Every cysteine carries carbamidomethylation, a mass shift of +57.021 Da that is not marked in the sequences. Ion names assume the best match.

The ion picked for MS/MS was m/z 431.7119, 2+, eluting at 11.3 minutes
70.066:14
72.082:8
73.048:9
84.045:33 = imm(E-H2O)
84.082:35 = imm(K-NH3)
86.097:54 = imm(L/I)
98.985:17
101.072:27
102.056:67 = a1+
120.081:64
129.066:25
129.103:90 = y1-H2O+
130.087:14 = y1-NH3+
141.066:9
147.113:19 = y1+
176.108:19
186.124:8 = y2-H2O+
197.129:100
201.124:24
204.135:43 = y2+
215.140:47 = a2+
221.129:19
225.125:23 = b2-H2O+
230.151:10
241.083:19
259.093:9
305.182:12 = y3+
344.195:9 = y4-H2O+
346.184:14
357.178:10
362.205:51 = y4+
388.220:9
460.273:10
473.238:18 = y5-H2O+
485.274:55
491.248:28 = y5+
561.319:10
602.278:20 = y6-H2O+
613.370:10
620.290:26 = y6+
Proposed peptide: ELEEGTGK, 0.99
PTMs: none | Chemical formula: C35H59N9O16 | Theoretical neutral mass: 861.4080 Da | Precursor error: +1.5 ppm | Intensity explained: 55% | Backbone bonds with an ion: 6 of 7 | From protein: Endocytosis protein 3 (FUG_LOCUS462764, A0A4V6J8X8) | Protein positions: 342-349 | Precursor neutral mass: 861.409 Da | Order not shown by the fragments: E1-L2

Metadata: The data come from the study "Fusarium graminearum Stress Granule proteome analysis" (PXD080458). Species sampled: Fusarium graminearum. The study characterises heat shock-induced stress granule-like structures in the wheat pathogen Fusarium graminearum, using purification followed by RNA-seq and proteomics. Proteins in the stress granule-enriched fraction were compared with whole-cell lysate under heat shock to find putative stress granule components, such as the mRNA export factor FgYra1. Recorded for this sample: extract: stress granule-enriched fraction. enzyme=trypsin. Mass spectrometer: Q Exactive.